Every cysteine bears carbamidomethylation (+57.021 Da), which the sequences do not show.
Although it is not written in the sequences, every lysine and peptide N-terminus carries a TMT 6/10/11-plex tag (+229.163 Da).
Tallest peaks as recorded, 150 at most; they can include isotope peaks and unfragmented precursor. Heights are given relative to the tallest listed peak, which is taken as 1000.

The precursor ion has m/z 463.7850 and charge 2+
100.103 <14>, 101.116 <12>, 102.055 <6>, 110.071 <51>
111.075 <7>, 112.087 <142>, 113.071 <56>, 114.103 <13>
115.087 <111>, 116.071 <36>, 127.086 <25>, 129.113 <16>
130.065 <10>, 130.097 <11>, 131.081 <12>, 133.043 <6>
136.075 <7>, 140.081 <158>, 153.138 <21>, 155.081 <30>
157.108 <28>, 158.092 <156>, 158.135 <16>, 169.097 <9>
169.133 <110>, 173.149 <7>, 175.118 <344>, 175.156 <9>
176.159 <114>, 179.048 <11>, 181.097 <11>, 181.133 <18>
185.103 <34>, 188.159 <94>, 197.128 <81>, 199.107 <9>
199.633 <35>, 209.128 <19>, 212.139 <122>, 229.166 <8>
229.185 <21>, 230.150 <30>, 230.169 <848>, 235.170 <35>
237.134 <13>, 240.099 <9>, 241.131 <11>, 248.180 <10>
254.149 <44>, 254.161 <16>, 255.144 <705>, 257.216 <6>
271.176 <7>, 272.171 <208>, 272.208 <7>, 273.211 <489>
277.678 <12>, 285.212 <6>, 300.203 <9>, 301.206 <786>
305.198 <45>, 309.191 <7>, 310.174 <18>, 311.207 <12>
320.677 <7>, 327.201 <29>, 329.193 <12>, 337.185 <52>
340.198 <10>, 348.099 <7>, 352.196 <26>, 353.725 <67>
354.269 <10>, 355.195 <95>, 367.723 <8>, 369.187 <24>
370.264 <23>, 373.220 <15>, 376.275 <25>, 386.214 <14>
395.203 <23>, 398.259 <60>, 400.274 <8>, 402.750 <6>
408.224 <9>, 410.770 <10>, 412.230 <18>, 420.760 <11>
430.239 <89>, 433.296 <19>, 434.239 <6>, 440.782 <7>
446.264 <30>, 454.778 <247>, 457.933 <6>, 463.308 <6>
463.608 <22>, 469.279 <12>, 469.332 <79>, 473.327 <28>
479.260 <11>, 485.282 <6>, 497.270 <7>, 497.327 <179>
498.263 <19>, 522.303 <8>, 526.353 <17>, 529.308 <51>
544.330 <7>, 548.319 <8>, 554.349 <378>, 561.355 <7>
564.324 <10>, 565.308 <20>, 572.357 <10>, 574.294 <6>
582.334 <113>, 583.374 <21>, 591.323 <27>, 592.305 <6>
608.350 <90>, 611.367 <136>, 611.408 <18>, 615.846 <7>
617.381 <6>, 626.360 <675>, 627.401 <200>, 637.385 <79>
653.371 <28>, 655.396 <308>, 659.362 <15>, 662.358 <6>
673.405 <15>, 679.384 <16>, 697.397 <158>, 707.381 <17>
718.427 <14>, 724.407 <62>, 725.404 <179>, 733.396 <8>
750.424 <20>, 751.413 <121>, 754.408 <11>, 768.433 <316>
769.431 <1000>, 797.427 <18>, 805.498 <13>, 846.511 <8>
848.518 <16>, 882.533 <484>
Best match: APVGTPR (prob. 0.99)
Mods: only the fixed ones
Molecular formula: C38[13C]4H72N11[15N]O11
Calculated mass: 925.5548 Da
Matched intensity: 58%
Backbone bonds with an ion: 6 of 6
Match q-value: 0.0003
From protein: Vinculin (NEMVEDRAFT_v1g245872, A7SKI3)
Marked peaks: 112.09 Imm-R-NH3, 129.11 Imm-R, 157.11 y1-H2O, 158.09 y1-NH3, 169.13 internal PV-CO, 175.12 y1, 181.10 internal TP-H2O, 197.13 internal PV, 199.11 internal TP, 230.17 intact tag, 254.15 internal PVG, 254.16 y2-H2O, 255.14 y2-NH3, 272.17 y2, 273.21 a1, 301.21 b1, 355.20 internal PVGT, 370.26 a2, 373.22 y3, 398.26 b2, 412.23 y4-H2O, 430.24 y4, 454.78 p-H2O 2+, 469.33 a3, 497.33 b3, 526.35 a4, 529.31 y5, 554.35 b4, 608.35 y6-H2O, 626.36 y6, 627.40 a5, 637.39 b5-H2O, 655.40 b5

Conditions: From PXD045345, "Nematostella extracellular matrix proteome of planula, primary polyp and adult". The origin of the sample is Nematostella vectensis. Sample conditions: material: decellularized mesoglea (extracellular matrix). Digestion: trypsin. The instrument was Q Exactive.